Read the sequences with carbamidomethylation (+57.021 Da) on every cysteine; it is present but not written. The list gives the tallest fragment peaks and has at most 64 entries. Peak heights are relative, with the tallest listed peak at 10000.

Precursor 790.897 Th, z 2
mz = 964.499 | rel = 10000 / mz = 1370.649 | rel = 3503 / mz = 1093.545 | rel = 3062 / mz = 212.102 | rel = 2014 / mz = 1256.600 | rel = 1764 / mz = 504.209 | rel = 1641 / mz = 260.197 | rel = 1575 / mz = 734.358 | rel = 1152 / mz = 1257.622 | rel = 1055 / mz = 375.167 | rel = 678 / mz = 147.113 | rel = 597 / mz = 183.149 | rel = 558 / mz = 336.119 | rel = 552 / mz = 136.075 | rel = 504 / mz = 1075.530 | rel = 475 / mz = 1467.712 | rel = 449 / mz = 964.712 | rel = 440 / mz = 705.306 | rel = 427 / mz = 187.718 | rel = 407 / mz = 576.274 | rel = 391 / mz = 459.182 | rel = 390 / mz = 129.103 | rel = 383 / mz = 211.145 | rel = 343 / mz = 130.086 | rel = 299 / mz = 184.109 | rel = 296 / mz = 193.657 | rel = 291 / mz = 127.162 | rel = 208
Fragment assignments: 147.11 [y1], 260.20 [y2], 964.50 [y8], 1093.55 [y9], 1256.60 [y10], 1370.65 [y11], 1467.71 [y12], 734.36 [y12 2+], 211.15 [b2], 129.10 [y1-H2O], 130.09 [y1-NH3], 1075.53 [y9-H2O], 183.15 [a2], 184.11 [internal-PN-CO], 212.10 [internal-PN], 375.17 [internal-PNY], 504.21 [internal-PNYE], 705.31 [internal-PSYVEE], 136.08 [imm Y]
Interpretation: IPNYEPSYVEELK (99%)
Chemical formula: C73H109N15O24
Calculated monoisotopic mass: 1579.7770 Da
Intensity explained: 89%
Bonds covered: 7 of 12
Precursor neutral mass: 1579.779 Da
Order not fixed by the main ion series: P6-E11

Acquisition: The study's record names Spodoptera frugiperda and Trichoplusia ni. The sample: strain: High Five; material: cells; extract: tryptic peptides, high pH reversed-phase prefractionated; method: MaxQuant Andromeda peak list, HCD FTMS. Enzyme used for proteolysis: trypsin. Multiply charged fragments may be listed at their singly charged m/z, since the data were charge-deconvoluted.